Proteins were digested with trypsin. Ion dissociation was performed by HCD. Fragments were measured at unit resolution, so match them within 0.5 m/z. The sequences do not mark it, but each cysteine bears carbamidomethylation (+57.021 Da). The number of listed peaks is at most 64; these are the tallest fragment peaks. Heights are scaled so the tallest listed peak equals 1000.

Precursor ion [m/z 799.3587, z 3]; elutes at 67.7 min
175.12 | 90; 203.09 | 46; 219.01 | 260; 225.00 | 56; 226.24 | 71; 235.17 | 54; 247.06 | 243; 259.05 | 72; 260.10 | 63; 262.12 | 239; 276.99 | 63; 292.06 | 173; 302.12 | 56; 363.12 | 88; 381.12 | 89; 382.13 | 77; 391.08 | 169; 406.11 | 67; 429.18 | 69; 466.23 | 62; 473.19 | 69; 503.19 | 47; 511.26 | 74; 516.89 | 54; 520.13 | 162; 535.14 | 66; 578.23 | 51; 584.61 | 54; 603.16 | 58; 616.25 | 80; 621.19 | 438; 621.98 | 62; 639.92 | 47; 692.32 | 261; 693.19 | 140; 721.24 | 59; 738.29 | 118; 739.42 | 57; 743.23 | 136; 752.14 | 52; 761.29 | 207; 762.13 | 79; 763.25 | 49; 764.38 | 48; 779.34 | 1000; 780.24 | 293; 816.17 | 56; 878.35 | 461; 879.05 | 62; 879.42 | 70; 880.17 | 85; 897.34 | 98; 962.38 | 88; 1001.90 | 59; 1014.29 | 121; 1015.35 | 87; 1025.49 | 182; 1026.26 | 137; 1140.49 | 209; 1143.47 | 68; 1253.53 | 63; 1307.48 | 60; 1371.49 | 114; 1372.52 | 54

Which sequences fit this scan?
VFYQAEM[Oxidation]EELDFVSATEESR
Estimated confidence: 99%
Competing matches: none found

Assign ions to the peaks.
175.12  y1+
219.01  a2+
247.06  b2+
262.12  y2+
391.08  y3+
503.19  y4-NH3+
520.13  y4+
603.16  y5-H2O+
621.19  y5+
692.32  y6+
693.19  y6+ 13C
721.24  b6-NH3+
738.29  b6+
739.42  b6+ 13C
761.29  y7-H2O+
762.13  y7-H2O+ 13C
779.34  y7+
780.24  y7+ 13C
878.35  y8+
1014.29  b8+
1015.35  b8+ 13C
1025.49  y9+
1140.49  y10+
1143.47  b9+
1253.53  y11+
1371.49  b11+
1372.52  b11+ 13C

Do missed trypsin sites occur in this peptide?
Count: 0.

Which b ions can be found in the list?
b2, b6, b8, b9 and b11.